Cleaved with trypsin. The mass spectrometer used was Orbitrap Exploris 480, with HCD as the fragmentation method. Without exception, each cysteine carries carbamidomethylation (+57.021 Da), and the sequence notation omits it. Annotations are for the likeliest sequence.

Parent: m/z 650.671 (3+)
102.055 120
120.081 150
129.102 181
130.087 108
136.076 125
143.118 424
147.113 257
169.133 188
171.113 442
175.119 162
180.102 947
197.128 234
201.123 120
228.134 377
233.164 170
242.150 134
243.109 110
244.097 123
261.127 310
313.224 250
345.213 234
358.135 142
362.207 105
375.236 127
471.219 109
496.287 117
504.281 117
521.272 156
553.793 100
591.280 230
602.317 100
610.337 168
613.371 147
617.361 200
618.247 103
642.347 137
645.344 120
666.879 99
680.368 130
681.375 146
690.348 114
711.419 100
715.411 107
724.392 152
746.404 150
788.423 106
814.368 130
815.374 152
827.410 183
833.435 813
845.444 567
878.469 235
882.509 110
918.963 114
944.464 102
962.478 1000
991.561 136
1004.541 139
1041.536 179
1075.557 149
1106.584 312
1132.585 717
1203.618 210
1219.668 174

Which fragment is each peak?
m/z 147.113: y1
m/z 345.213: y3
m/z 715.411: y6
m/z 878.469: y7
m/z 991.561: y8
m/z 496.287: y8^2
m/z 1106.584: y9
m/z 553.793: y9^2
m/z 1219.668: y10
m/z 610.337: y10^2
m/z 666.879: y11^2
m/z 724.392: y12^2
m/z 788.423: y13^2
m/z 845.444: y14^2
m/z 918.963: y15^2
m/z 261.127: b2
m/z 129.102: y1-H2O
m/z 130.087: y1-NH3
m/z 197.128: b2-CH4SO
m/z 358.135: int. NQD
m/z 471.219: int. NQDI
m/z 136.076: immonium Y

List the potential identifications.
- LM[+15.9949]NQDIIDLYDRVPTK (99%)

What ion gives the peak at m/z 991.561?
The identity of the m/z 991.561 peak is y8: the last 8 residues (LYDRVPTK), charge 1+.

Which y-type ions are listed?
y1, y3, y6, y7, y8, y9, y10, y11, y12, y13, y14 and y15.

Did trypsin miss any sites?
1, C-terminal to R12.

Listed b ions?
b2.